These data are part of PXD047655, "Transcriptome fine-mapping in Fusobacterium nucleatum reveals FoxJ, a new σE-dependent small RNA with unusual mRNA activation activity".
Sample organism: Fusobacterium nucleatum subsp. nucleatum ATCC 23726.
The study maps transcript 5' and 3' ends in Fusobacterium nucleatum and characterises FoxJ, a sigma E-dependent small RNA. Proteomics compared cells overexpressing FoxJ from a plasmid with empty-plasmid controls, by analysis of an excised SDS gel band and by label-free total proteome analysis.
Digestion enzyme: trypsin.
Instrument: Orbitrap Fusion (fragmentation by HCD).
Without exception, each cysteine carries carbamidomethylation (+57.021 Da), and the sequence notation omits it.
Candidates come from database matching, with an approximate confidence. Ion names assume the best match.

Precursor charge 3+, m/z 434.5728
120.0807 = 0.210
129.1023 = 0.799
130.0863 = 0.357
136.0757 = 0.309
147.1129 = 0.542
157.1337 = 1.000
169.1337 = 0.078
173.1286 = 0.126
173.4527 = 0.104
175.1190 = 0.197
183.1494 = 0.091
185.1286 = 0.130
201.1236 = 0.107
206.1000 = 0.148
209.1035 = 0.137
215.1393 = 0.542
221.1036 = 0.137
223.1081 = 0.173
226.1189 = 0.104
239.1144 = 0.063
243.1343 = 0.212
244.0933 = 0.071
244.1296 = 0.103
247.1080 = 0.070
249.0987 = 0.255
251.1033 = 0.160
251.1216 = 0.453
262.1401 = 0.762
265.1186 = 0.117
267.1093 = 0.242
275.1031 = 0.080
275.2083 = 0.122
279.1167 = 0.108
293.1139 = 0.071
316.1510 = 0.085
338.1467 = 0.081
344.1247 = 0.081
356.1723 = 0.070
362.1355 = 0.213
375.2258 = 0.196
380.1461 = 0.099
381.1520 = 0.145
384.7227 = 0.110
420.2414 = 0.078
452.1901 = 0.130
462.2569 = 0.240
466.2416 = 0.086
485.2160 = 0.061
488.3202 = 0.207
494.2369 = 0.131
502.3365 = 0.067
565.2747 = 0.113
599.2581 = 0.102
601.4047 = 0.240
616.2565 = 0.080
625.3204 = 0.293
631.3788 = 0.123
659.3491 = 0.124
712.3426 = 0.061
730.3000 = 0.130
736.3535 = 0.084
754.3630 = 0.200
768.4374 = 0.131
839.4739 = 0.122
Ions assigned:
m/z 120.0807: imm(F)
m/z 129.1023: y1-H2O
m/z 130.0863: y1-NH3
m/z 147.1129: y1
m/z 157.1337: a2
m/z 185.1286: b2
m/z 275.2083: y2
m/z 338.1467: int AHE
m/z 356.1723: int FAH
m/z 381.1520: int HEN
m/z 384.7227: y6++
m/z 420.2414: y7++
m/z 452.1901: int AHEN
m/z 485.2160: int FAHE
m/z 494.2369: int HENI
m/z 502.3365: y4
m/z 631.3788: y5
m/z 768.4374: y6
m/z 839.4739: y7
Suggested sequence: AIMFAHENIKK
Probability: 0.99
Chemical formula: C59H96N16O15S; Cleavages seen: 7 of 10; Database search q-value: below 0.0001; Observed mass: 1300.697 Da
Likely co-fragmented peptide: IEYSIDK (2+), giving b2 243.1343, y2 262.1401, y3 375.2258, y4 462.2569, y5 625.3204, y6 754.3630